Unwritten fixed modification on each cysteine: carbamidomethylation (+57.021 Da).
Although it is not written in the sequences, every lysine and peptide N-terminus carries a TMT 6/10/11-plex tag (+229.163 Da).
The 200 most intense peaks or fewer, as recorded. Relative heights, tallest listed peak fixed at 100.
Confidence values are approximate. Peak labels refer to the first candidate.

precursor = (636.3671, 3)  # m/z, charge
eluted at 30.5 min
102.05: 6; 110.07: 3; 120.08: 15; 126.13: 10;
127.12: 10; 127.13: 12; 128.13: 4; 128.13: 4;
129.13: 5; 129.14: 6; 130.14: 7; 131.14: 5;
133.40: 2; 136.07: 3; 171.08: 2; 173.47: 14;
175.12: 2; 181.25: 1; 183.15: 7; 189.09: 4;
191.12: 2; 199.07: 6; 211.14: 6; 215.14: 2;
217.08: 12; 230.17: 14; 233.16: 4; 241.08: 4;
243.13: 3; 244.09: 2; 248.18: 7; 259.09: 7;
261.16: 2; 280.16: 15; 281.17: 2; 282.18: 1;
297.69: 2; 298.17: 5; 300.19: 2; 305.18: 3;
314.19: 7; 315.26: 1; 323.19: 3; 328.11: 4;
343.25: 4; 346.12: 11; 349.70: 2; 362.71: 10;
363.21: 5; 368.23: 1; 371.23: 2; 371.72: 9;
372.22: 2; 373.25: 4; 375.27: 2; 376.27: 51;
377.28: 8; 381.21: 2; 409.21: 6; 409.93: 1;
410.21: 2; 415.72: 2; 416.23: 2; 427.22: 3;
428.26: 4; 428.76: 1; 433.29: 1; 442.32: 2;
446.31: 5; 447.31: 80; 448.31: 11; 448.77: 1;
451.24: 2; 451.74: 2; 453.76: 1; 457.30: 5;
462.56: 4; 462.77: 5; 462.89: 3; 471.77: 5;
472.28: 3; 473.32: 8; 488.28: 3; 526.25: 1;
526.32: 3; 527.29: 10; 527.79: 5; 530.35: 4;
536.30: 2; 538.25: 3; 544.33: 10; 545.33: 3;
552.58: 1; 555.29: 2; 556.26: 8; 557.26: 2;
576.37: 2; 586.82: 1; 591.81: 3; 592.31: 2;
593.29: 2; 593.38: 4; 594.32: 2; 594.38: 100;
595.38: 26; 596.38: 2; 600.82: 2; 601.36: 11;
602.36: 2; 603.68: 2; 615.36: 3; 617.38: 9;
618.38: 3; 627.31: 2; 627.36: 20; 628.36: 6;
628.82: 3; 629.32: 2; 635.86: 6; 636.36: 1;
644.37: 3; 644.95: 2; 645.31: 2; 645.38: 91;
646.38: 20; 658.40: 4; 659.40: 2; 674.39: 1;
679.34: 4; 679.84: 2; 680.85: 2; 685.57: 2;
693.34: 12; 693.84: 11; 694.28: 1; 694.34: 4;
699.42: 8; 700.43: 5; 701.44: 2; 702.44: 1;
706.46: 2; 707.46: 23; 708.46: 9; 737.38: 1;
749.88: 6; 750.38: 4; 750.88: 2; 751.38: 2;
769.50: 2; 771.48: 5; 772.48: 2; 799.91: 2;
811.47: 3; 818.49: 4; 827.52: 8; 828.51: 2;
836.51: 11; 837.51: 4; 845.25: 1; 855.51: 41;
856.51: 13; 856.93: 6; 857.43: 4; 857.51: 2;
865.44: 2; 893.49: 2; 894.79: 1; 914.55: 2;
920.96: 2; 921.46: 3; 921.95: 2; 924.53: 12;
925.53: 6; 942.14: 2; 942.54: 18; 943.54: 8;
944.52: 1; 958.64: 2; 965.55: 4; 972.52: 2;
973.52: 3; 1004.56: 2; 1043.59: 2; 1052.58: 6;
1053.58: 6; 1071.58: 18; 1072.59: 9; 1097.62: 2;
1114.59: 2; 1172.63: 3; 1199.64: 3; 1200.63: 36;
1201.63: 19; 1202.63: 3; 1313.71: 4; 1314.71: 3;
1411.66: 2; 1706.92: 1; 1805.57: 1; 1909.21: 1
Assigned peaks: E immonium (102.05); F immonium (120.08); reporter (126.13); reporter (127.12); reporter (127.13); reporter (128.13); reporter (128.13); reporter (129.13); reporter (129.14); reporter (130.14); reporter (131.14); internal ST-18 (171.08); internal PL-28 (183.15); internal ST (189.09); internal SE-18 (199.07); internal PL (211.14); internal EL-28 (215.14); internal SE (217.08); intact tag (230.17); internal LF-28 (233.16); internal EE-18 (241.08); internal EL (243.13); internal EE (259.09); internal LF (261.16); internal PLS-18 (280.16); internal PLS-18 M+1 (281.17); y3(2+) (297.69); internal PLS (298.17); a1 (315.26); internal SEE-18 (328.11); b1 (343.25); internal SEE (346.12); y1 (376.27); y1 M+1 (377.28); internal PLSE (427.22); y2 (447.31); y2 M+1 (448.31); b2 (457.30); b3-18 (526.32); b3 (544.33); b3 M+1 (545.33); internal PLSEE (556.26); internal PLSEE M+1 (557.26); y3-18 (576.37); y3 (594.38); y3 M+1 (595.38); y3 M+2 (596.38); a4 (617.38); a4 M+1 (618.38); b4-18 (627.36); b4-18 M+1 (628.36); prec(3+) (636.36); b4 (645.38); b4 M+1 (646.38); y4 (707.46); y4 M+1 (708.46); y5-18 (818.49); a6 (827.52); y5 (836.51); y5 M+1 (837.51); b6 (855.51); b6 M+1 (856.51); b6 M+2 (857.51); a7 (914.55); b7-18 (924.53); b7-18 M+1 (925.53); b7 (942.54); y6 (965.55); a8 (1043.59); y7 (1052.58); b8-18 (1053.58); b8 (1071.58); b8 M+1 (1072.59); a9 (1172.63); b9 (1200.63); b9 M+1 (1201.63); b9 M+2 (1202.63); b10 (1313.71); b10 M+1 (1314.71)
Peptide: INSTPLSEELFAK [0.99]
PTMs: only the fixed ones
Formula: C81[13C]8H145N17[15N]2O26
Monoisotopic mass: 1906.0817 Da
Error: -1.2 ppm
Share of listed intensity explained: 71%
Cleavages seen: 11 of 12
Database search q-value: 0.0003

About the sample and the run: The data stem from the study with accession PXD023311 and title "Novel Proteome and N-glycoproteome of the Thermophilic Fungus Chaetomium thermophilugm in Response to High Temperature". The sample was taken from Thermochaetoides thermophila. Protein cleavage by trypsin. Fragmentation by HCD; spectra measured on Q Exactive Plus.